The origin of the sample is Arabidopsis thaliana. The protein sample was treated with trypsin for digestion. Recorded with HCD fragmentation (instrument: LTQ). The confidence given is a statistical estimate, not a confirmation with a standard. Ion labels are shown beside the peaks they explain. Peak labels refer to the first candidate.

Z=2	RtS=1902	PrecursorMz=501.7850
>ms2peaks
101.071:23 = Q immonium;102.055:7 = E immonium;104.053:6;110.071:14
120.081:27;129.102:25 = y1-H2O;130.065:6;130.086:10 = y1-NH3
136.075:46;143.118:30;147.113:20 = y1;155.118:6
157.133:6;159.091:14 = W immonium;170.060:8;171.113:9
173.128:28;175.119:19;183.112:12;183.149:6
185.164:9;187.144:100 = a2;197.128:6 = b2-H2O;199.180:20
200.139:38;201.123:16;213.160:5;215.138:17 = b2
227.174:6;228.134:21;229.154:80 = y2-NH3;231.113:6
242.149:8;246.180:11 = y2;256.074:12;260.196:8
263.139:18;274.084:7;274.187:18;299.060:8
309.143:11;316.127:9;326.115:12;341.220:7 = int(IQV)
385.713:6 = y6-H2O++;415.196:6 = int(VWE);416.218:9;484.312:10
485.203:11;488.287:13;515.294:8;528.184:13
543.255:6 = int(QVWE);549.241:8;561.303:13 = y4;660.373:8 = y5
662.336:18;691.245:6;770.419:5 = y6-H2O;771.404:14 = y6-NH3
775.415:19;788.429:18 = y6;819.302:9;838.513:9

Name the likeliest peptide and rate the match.
TIQVWEVK - very high